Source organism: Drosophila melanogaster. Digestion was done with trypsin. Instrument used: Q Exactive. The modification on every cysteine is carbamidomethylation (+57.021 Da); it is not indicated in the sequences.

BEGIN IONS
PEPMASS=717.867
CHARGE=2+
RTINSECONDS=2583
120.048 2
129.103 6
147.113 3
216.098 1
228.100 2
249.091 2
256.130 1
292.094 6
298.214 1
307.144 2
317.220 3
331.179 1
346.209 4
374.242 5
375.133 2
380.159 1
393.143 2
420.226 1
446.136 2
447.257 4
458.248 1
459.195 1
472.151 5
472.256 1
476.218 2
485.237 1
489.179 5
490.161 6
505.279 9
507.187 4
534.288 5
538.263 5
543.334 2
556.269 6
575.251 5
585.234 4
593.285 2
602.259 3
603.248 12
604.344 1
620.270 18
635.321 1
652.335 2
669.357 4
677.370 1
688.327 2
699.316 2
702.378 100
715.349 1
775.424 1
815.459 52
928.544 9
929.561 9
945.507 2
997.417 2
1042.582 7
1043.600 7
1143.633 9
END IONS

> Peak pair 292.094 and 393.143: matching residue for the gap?
The residue matching the gap of 101.049 is threonine (T), residue mass 101.048.

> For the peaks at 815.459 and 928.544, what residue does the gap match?
The distance between the peaks is 113.085, which fits the residue mass of leucine or isoleucine (L/I), 113.084.

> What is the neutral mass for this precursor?
First m/z − 1.00728, then × 2: 1433.719 Da.

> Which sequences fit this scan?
{"SGM(+15.99)TNIIPASTGAAK": "near certain"}

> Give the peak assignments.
[(129.103, "y1-H2O"), (147.113, "y1"), (216.098, "int TN"), (228.100, "b3-CH4SO"), (249.091, "int M(+15.99)T"), (256.130, "int PAS"), (292.094, "b3"), (346.209, "y4"), (375.133, "b4-H2O"), (393.143, "b4"), (447.257, "y5"), (476.218, "int M(+15.99)TNI"), (485.237, "int PASTGA"), (489.179, "b5-H2O"), (490.161, "b5-NH3"), (507.187, "b5"), (534.288, "y6"), (556.269, "b6-CH4SO"), (602.259, "b6-H2O"), (603.248, "b6-NH3"), (620.270, "b6"), (669.357, "b7-CH4SO"), (702.378, "y8"), (715.349, "b7-H2O"), (815.459, "y9"), (928.544, "y10"), (1042.582, "y11"), (1143.633, "y12")]

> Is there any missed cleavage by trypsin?
None present.

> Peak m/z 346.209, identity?
The peak at m/z 346.209 is y4: the last 4 residues (GAAK), charge 1+.

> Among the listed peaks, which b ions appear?
b3, b4, b5 and b6.

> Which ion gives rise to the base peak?
Ion y8 is the peak at m/z 702.378: the last 8 residues (PASTGAAK), charge 1+.